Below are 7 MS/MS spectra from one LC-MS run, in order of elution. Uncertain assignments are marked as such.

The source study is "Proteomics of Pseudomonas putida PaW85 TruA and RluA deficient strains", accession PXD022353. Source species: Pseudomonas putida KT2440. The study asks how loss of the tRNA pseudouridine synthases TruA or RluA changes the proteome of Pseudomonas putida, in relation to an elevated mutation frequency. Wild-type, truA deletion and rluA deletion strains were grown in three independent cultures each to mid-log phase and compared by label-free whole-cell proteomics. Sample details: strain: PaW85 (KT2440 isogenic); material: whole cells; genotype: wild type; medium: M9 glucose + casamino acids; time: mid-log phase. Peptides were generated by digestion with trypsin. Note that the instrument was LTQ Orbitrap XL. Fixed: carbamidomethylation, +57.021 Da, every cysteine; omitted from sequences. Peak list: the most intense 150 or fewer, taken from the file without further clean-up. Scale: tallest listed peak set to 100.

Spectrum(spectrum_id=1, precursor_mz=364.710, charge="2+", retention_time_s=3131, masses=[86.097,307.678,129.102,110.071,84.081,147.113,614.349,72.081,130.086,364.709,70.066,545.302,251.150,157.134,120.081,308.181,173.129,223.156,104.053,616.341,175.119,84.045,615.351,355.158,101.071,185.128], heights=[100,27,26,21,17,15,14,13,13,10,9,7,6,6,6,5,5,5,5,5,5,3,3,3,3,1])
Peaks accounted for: no assignments
ID: unidentified
Precursor neutral mass: 727.405 Da

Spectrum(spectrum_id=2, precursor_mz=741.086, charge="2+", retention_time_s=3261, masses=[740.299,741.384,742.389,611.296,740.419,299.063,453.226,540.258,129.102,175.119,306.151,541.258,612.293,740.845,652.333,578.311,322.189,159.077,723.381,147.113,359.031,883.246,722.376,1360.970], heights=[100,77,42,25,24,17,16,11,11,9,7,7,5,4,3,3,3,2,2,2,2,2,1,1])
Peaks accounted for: no assignments
ID: no reliable match
Precursor neutral mass: 1480.157 Da

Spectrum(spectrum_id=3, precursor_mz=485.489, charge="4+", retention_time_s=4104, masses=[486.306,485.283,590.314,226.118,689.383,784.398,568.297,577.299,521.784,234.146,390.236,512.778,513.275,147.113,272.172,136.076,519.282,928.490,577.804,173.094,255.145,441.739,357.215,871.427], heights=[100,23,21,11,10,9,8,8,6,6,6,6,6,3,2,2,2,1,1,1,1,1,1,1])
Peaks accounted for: no assignments
ID: no confident match
Precursor neutral mass: 1937.927 Da

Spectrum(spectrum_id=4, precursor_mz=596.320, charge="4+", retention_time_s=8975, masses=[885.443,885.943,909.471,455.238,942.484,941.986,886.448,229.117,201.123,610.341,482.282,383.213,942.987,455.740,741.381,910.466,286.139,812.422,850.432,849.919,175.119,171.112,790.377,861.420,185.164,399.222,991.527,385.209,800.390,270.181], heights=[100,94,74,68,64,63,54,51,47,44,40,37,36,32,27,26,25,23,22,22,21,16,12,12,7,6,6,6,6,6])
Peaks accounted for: no assignments
ID: unidentified
Precursor neutral mass: 2381.251 Da

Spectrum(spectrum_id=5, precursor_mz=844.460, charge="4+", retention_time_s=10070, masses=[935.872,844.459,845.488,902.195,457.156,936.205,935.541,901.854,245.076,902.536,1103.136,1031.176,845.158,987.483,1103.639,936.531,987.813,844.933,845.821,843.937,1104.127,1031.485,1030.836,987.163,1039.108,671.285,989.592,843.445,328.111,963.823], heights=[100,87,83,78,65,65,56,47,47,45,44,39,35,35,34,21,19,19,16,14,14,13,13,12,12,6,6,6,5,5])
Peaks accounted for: no assignments
ID: no peptide assigned
Precursor neutral mass: 3373.811 Da

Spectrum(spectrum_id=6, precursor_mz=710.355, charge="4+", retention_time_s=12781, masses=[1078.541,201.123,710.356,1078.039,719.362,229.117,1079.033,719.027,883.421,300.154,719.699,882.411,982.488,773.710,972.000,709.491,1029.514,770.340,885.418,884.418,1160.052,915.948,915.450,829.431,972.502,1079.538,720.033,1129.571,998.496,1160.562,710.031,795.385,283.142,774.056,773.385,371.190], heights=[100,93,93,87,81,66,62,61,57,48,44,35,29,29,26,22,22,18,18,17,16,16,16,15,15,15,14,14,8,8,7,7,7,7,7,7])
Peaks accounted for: no assignments
ID: unassigned
Precursor neutral mass: 2837.391 Da

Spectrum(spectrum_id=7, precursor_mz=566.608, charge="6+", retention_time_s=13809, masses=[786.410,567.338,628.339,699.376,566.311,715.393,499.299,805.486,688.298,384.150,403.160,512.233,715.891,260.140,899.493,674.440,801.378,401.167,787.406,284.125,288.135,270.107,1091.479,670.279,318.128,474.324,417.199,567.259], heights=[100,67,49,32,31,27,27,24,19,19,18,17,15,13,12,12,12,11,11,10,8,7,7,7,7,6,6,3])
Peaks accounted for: y4 = 474.32, y6 +TV = 674.44, y7 +M = 805.49, b3 +TTD = 318.13, b4 +V = 417.20, b10 = 1091.48, y13-H2O^2+ = 699.38, PGD internal = 270.11, PEG internal = 284.13, PGDN internal = 384.15, PEGVE internal = 512.23
ID: TTDVTGNCELPEGVEMVM(ox)PGDNVQMTVTLIK
Confidence in the match: 0.30
Other possibilities: TTDVTGNCELPEGVEM(ox)VMPGDNVQMTVTLIK - 0.25
The fragments leave the site open.
Precursor neutral mass: 3393.604 Da